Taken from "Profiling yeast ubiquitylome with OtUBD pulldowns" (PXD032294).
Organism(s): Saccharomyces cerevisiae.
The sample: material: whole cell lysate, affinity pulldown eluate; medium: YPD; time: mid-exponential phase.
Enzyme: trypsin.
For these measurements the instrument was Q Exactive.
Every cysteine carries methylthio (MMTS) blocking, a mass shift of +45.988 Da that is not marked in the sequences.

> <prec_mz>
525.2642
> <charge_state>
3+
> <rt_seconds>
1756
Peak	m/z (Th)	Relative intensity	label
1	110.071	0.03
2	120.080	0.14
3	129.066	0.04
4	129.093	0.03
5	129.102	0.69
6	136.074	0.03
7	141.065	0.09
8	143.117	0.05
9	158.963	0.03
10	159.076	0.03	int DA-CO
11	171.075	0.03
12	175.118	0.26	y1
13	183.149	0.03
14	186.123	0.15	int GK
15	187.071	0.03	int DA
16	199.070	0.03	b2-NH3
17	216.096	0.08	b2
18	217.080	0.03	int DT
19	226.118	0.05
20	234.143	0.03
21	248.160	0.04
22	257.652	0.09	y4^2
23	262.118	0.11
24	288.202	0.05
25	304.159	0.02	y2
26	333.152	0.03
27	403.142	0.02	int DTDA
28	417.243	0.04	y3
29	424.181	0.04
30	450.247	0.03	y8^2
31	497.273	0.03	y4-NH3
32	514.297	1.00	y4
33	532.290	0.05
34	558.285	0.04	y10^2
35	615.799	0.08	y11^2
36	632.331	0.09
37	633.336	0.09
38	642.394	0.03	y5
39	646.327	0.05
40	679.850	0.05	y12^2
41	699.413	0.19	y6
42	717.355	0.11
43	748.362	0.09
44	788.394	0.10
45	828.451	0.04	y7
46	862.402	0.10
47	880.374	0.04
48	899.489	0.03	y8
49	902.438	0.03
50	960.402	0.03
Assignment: TNKDTDAEGKPLER
Estimated confidence: 0.99
Next best: -
Mods: none | Elemental formula: C64H108N20O26 | Calculated mass: 1572.7744 Da | Mass error: -2.3 ppm | Intensity explained: 50% | Cleavages seen: 11 of 13 | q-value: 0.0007 | From protein: Elongation factor 2 (EFT1, P32324) | Observed mass: 1572.771 Da | Peptide ends: one end was not made by the enzyme | Stretches of unproven order: T1-N2, T5-D6